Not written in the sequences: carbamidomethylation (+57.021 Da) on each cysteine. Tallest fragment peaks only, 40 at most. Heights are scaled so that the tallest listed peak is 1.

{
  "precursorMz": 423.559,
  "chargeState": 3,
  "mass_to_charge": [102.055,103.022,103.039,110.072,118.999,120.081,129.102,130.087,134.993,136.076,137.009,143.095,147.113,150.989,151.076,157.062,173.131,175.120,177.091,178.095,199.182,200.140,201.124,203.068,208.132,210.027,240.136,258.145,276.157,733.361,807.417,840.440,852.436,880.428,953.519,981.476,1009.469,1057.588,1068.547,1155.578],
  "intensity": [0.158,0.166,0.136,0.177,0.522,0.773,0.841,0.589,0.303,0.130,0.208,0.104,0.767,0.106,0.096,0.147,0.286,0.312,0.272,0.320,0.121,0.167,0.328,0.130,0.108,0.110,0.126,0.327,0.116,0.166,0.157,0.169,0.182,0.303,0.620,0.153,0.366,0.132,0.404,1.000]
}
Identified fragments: 147.113 is y1+ +K; 276.157 is y2+ +E; 840.440 is y6+; 953.519 is y7+ +L; 1068.547 is y8+ +D; 1155.578 is y9+ +S; 201.124 is b2+ +LS; 129.102 is y1-H2O+; 130.087 is y1-NH3+; 258.145 is y2-H2O+; 173.131 is a2+; 203.068 is SD internal; 102.055 is immonium E; 120.081 is immonium F
Matches:
  LSDLNRFFEK [very strong, 99%]
Modifications: none
Calculated mass: 1267.6561 Da
Cleavages seen: 6 of 9
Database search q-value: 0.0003
From protein: Cystathionine beta-synthase (CYS4, P32582)
Observed mass: 1267.655 Da
Residues whose order the peaks leave open: N5-F8

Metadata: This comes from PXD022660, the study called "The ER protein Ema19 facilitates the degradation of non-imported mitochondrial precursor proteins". Species in the dataset: Chlamydomonas reinhardtii and Saccharomyces cerevisiae. Experimental condition: material: cell lysate; medium: full medium with 2% glucose; extract: GFP-Trap co-immunoprecipitation, on-bead tryptic digest. The sample was digested using trypsin. Spectra were acquired on Q Exactive HF. Where isotope peaks gave a fragment's charge, it was converted to its singly charged m/z.